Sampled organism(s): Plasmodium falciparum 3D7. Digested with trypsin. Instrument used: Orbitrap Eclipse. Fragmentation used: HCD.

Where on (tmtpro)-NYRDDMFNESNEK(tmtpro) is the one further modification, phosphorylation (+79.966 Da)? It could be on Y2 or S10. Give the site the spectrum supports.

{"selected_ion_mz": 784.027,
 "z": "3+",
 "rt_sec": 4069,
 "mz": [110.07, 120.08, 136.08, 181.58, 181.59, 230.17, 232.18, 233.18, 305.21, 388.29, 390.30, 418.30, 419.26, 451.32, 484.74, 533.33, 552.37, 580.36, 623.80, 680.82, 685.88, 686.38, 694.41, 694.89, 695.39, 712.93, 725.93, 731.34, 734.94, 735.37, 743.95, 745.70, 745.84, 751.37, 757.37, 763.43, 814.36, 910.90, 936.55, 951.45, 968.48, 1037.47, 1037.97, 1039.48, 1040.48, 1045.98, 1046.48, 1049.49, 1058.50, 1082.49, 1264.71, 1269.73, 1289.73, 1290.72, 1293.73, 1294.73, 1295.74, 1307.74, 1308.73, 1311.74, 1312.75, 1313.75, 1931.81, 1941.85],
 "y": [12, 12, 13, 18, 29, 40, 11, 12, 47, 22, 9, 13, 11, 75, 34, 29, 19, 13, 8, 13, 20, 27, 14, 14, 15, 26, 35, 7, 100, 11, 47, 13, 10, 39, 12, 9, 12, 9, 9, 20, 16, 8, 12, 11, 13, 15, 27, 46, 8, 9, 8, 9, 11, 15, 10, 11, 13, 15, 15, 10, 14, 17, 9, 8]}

b_5^2 at 484.74, b_8^2 at 680.82 and b_5 at 968.48 can be explained by S10 but not by Y2. Site: S10. Peptide: (tmtpro)-NYRDDMFNES(ph)NEK(tmtpro).

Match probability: 99%
Peak identities: {"y_1": 451.32, "cleaved tag": 305.21, "precursor-H3PO4^3": 751.37, "b_5^2": 484.74, "b_5-NH3": 951.45, "b_5": 968.48, "y_3": 694.41, "imm. Y": 136.08, "b_8^2": 680.82, "y_2": 580.36, "imm. F": 120.08, "b_1": 419.26, "b_6-NH3": 1082.49, "y_12": 1931.81, "y_4-H3PO4": 763.43, "b_7^2": 623.80}